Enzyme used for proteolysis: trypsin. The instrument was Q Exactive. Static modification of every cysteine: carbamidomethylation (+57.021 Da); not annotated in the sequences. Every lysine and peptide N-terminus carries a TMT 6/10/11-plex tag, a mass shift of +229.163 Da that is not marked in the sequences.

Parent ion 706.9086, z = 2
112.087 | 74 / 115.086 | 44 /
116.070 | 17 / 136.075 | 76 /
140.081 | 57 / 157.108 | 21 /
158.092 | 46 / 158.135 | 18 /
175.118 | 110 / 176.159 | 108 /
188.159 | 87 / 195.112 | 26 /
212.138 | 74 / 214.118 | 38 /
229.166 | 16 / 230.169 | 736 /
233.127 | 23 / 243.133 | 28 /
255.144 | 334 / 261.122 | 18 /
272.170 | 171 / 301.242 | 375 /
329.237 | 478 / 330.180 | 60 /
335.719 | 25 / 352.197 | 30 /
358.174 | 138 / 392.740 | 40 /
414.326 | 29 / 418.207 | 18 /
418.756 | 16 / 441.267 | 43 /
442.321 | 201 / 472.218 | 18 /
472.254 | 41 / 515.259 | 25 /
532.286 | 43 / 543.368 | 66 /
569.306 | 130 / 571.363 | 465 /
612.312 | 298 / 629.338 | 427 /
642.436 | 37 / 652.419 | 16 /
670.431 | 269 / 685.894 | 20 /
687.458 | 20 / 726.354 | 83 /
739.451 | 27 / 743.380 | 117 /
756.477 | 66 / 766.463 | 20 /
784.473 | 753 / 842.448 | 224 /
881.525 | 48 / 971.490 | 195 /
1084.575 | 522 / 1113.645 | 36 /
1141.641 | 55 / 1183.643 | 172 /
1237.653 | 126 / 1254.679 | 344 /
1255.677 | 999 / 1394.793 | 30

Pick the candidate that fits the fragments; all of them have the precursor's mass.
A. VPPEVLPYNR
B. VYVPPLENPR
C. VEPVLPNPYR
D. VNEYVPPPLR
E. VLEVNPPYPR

The answer is E, VLEVNPPYPR. How many b and y ions does each candidate match? 3 for A, 6 for B, 3 for C, 3 for D and 15 for E.

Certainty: 99%
Assigned peaks: Imm-R-NH3 (112.087); Imm-Y (136.075); y1-H2O (157.108); y1-NH3 (158.092); y1 (175.118); internal PP (195.112); internal VN (214.118); intact tag (230.169); internal PY-CO (233.127); internal LE (243.133); y2-NH3 (255.144); internal PY (261.122); y2 (272.170); a1 (301.242); b1 (329.237); internal PPY (358.174); a2 (414.326); y3-NH3 (418.207); b2 (442.321); internal NPPY (472.218); y4-NH3 (515.259); y4 (532.286); a3 (543.368); b3 (571.363); y5-NH3 (612.312); y5 (629.338); a4 (642.436); b4-H2O (652.419); b4 (670.431); y6-NH3 (726.354); y6 (743.380); a5 (756.477); b5-H2O (766.463); b5 (784.473); y7 (842.448); b6 (881.525); y8 (971.490); y9 (1084.575); a8 (1113.645); b8 (1141.641)